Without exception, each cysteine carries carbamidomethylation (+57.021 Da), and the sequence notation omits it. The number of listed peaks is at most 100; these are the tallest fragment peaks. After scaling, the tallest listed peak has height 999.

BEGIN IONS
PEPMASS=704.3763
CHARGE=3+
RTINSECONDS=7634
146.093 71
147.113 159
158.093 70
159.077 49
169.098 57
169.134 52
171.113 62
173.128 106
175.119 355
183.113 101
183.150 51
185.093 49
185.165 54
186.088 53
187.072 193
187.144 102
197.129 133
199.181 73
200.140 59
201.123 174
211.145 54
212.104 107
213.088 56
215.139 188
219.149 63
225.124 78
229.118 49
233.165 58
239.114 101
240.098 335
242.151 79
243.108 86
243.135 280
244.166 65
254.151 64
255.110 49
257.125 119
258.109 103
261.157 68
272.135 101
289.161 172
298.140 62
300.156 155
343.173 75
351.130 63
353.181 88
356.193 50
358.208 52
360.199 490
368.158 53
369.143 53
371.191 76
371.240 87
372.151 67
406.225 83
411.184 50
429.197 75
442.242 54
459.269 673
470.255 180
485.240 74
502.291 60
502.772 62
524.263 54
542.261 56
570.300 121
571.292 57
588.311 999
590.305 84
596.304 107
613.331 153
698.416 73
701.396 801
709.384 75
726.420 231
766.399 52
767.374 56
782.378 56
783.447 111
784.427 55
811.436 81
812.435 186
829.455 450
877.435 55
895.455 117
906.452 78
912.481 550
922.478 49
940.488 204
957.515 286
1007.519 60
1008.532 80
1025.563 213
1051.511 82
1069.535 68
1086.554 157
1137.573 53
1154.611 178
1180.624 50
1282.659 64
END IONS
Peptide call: KIENQIGELEQQLEVANR - high, 99%
Mods: none | Molecular formula: C89H151N27O32 | Theoretical neutral mass: 2110.1018 Da | Cleavages seen: 13 of 17 | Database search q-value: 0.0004 | Species: Caenorhabditis elegans | Observed mass: 2110.107 Da | Order not shown by the fragments: K1-Q5
Marked peaks:
588.31: y5
701.40: y6
459.27: y4
912.48: b8
360.20: y3
829.46: y7
175.12: y1
240.10: internal EQ-H2O
957.52: y8
243.14: internal IE
726.42: b6
1025.56: b9
940.49: y8-NH3
187.07: internal GE
215.14: internal IE-CO
812.44: y7-NH3
470.26: y8-H2O^2
1154.61: b10
201.12: internal EV-CO
289.16: y2
1086.55: y9
300.16: internal IGE
613.33: b5
570.30: y5-H2O
257.13: internal QQ
895.46: b8-NH3
783.45: b7
596.30: b5-NH3
258.11: internal EQ
272.14: y2-NH3
353.18: internal LEQ-H2O
243.11: internal NQ
406.23: y7-H2O^2
811.44: y7-H2O
1008.53: b9-NH3
242.15: internal QI
225.12: internal IE-H2O
371.19: internal LEQ
429.20: internal GELE
709.38: b6-NH3
343.17: y3-NH3
485.24: internal IENQ
698.42: a6
158.09: y1-NH3
1069.54: y9-NH3
372.15: internal ENQ
1282.66: b11
171.11: internal IG
571.29: y5-NH3
442.24: y4-NH3
186.09: internal AN
1137.57: b10-NH3
356.19: internal NQI
159.08: internal GE-CO
229.12: internal EV

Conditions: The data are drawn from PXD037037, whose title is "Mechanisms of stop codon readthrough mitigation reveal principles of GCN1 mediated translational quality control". Species in the dataset: Caenorhabditis elegans and Homo sapiens. Proteins were proteolysed with trypsin. Fragmentation by HCD; spectra measured on Q Exactive HF.